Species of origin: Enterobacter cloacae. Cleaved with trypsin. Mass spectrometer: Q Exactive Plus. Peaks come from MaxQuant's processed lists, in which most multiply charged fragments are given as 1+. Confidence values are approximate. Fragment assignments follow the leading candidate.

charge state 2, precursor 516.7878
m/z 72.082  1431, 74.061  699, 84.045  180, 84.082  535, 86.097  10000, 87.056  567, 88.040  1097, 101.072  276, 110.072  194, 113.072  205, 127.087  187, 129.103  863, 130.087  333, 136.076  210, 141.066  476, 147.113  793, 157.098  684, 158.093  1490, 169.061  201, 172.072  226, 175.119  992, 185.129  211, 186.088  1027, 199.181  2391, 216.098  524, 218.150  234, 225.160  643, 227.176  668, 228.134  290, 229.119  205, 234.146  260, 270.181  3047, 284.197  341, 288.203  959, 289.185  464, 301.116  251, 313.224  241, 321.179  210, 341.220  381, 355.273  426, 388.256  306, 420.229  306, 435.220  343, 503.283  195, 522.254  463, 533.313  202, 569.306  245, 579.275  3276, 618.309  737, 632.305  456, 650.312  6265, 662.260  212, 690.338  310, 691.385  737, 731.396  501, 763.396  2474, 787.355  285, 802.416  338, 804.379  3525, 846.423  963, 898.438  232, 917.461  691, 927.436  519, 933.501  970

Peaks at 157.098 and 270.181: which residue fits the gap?
A residue mass of 113.084, that of leucine or isoleucine (L/I), matches the observed gap of 113.083.

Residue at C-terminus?
K, that is, lysine.

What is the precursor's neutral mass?
First m/z − 1.00728, then × 2: 1031.561 Da.

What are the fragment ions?
y1 +K (147.113), y2 +S (234.146), y3 +S (321.179), y5 +GG (435.220), y6 +S (522.254), y7 +G (579.275), y8 +A (650.312), y9 +I (763.396), y11 +GL (933.501), b2 +VG (157.098), b3 +L (270.181), y1-NH3 (130.087), y8-H2O (632.305), a2 (129.103), int(IA) (185.129), int(LI-CO) (199.181), int(AGS) (216.098), int(LI) (227.176), int(GLI) (284.197), imm V (72.082), imm K-NH3 (84.082), imm L/I (86.097)

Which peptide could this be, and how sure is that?
VGLIAGSGGSSK
Confidence: 99%
Close rivals: none

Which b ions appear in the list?
b2 and b3.

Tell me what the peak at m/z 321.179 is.
The peak at m/z 321.179 comes from y3, that is, the last 3 residues (SSK), charge 1+.

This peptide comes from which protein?
3-oxoacyl-[acyl-carrier-protein] synthase 1 (fabB, A0AAW6S014), residues 99 to 110 (other genes whose proteins hold it: 7).